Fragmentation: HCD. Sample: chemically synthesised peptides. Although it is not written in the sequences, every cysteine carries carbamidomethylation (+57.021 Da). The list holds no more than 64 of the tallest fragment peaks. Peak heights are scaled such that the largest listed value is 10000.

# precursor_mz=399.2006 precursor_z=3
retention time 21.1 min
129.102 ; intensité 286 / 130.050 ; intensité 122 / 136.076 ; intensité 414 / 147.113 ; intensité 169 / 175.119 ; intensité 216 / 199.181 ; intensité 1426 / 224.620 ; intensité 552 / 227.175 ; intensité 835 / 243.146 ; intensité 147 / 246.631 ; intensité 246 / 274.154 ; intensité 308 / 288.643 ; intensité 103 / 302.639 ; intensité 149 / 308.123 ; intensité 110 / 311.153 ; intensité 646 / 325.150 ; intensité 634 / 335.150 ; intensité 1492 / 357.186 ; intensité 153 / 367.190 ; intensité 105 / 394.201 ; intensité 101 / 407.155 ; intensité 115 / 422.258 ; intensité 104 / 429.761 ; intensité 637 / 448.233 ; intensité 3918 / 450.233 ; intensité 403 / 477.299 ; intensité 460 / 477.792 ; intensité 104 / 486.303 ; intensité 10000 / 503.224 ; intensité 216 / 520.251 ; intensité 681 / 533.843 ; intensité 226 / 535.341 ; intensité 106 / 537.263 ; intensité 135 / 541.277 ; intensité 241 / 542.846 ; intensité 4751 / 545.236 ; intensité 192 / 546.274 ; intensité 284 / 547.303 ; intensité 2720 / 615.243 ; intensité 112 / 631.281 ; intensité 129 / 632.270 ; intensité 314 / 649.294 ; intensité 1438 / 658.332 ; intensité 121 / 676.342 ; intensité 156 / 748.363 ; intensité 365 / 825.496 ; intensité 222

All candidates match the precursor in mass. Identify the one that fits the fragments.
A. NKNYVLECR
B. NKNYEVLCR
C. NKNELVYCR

Option B. In terms of matched b and y ions, the counts are 7 for A, 14 for B and 5 for C.

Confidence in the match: confident, 99%
Ion assignments:
m/z 136.076: imm(Y)
m/z 175.119: y1
m/z 224.620: y3^2+
m/z 243.146: b2
m/z 274.154: y4^2+
m/z 325.150: b5^2+
m/z 335.150: y2
m/z 357.186: b3
m/z 407.155: internal-NYE
m/z 448.233: y3
m/z 503.224: b4-17
m/z 520.251: b4
m/z 541.277: y8^2+
m/z 547.303: y4
m/z 631.281: b5-18
m/z 632.270: b5-17
m/z 649.294: b5
m/z 658.332: y5-18
m/z 676.342: y5
m/z 748.363: b6